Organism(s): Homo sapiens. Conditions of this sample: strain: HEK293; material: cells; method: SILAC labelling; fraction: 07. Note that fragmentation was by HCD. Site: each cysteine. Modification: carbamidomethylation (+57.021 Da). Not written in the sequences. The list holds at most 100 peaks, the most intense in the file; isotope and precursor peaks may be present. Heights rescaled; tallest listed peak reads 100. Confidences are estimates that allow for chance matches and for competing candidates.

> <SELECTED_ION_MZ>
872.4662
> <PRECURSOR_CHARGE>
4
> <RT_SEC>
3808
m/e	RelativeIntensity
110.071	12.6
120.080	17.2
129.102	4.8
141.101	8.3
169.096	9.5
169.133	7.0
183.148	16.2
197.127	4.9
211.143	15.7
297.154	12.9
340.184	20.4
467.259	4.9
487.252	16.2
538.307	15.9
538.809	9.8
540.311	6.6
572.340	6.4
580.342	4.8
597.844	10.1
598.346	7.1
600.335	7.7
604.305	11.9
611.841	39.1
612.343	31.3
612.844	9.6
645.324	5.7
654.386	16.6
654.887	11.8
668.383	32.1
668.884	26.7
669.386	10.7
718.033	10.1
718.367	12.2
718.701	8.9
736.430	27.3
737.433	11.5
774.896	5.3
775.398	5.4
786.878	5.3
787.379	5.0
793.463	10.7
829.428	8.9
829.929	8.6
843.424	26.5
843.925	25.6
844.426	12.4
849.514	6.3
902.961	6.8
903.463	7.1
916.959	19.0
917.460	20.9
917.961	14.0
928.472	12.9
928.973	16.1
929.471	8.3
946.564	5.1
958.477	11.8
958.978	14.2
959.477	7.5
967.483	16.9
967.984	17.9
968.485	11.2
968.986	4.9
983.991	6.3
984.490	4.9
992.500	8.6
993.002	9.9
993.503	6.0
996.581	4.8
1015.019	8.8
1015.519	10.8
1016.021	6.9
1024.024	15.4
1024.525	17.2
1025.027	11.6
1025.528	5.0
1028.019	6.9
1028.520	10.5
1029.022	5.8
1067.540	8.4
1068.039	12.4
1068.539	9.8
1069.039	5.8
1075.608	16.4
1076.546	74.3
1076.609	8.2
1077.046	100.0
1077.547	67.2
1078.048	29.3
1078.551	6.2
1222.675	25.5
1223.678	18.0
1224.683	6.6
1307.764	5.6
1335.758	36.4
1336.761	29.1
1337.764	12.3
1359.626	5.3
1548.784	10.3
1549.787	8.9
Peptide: KKGPEPVPLEFIPAQGLLGRPGELCAQHFTLS
Assignment confidence: 99%
Not ruled out: n/a
PTMs: only the fixed ones | Error: -3.9 ppm | Explained intensity: 75% | Backbone bonds with an ion: 14 of 31 | Precursor neutral mass: 3485.836 Da
Matched peaks: y20^2 M+1 at 1077.05, y20^2 at 1076.55, y20^2 M+2 at 1077.55, b11^2 at 611.84, b12 at 1335.76, b12^2 at 668.38, b11^2 M+1 at 612.34, y20^2 M+3 at 1078.05, b12 M+1 at 1336.76, b7 at 736.43, b12^2 M+1 at 668.88, y15^2 at 843.42, y15^2 M+1 at 843.93, b11 at 1222.68, PLE internal at 340.18, b11 M+1 at 1223.68, immonium F at 120.08, b10 at 1075.61, PL-CO internal at 183.15, PLEF internal at 487.25, y17^2 M+1 at 928.97, b10^2 at 538.31, PL internal at 211.14, PAQ internal at 297.15, y17^2 at 928.47, immonium H at 110.07, y15^2 M+2 at 844.43, y20-NH3^2 at 1068.04, b12 M+2 at 1337.76, y20^3 M+1 at 718.37, y5 at 604.31, b7 M+1 at 737.43, b12^2 M+2 at 669.39, y19^2 M+1 at 1028.52, y20^3 at 718.03, y18^2 M+1 at 993.00, y20-NH3^2 M+1 at 1068.54, b10^2 M+1 at 538.81, b11^2 M+2 at 612.84, PA internal at 169.10, y20^3 M+2 at 718.70, y18^2 at 992.50, y20-H2O^2 at 1067.54, PA-CO internal at 141.10, y17^2 M+2 at 929.47, b10 M+1 at 1076.61, PLEFI internal at 600.34, PV-CO internal at 169.13, y19^2 at 1028.02, b5 at 540.31, b11 M+2 at 1224.68, y18-NH3^2 at 983.99, y18^2 M+2 at 993.50, y20-NH3^2 M+2 at 1069.04, y19^2 M+2 at 1029.02, a12 at 1307.76, y12 at 1359.63, y14^2 at 786.88, b9 at 946.56, y14^2 M+1 at 787.38, PV internal at 197.13, PAQGL internal at 467.26, y18-NH3^2 M+1 at 984.49, b2^2 at 129.10, PAQGLL internal at 580.34